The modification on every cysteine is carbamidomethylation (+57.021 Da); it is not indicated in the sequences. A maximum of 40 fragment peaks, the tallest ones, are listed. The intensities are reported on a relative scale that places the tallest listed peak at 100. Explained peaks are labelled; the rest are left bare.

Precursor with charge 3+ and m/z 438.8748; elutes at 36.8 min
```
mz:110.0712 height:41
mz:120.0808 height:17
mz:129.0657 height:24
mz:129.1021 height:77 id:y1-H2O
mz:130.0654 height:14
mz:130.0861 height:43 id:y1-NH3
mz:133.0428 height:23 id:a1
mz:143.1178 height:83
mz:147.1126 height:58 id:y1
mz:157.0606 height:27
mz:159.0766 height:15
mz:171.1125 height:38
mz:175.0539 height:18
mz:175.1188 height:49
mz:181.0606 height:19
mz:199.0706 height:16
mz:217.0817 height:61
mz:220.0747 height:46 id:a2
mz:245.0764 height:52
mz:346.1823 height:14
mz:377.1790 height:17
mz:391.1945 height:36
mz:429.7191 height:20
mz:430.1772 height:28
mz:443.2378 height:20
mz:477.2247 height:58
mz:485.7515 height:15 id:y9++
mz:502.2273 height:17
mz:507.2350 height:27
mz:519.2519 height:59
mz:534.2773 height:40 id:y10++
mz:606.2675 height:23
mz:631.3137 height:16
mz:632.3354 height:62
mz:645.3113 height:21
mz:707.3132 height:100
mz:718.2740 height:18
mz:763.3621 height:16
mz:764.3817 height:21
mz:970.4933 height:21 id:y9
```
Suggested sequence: CSPTDDRAPPAK
Confidence: 0.90
Lower-ranked matches: -
PTMs: only the fixed ones
Molecular formula: C53H87N17O20S
Monoisotopic mass: 1313.6034 Da
Mass error: -0.6 ppm
Explained intensity: 24%
Observed mass: 1313.603 Da
Residues whose order the peaks leave open: C1-S2, T4-A11
Likely also present: AVTEMNGR, charge 2, m/z 439.21; its peaks: b2 171.1125, y1 175.1188, y3 346.1823, y4 477.2247, y5 606.2675, y6 707.3132

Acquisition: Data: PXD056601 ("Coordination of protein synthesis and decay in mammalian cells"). The sample is from Mus musculus. Cleavage enzyme: trypsin. Setup: Orbitrap Exploris 480, HCD.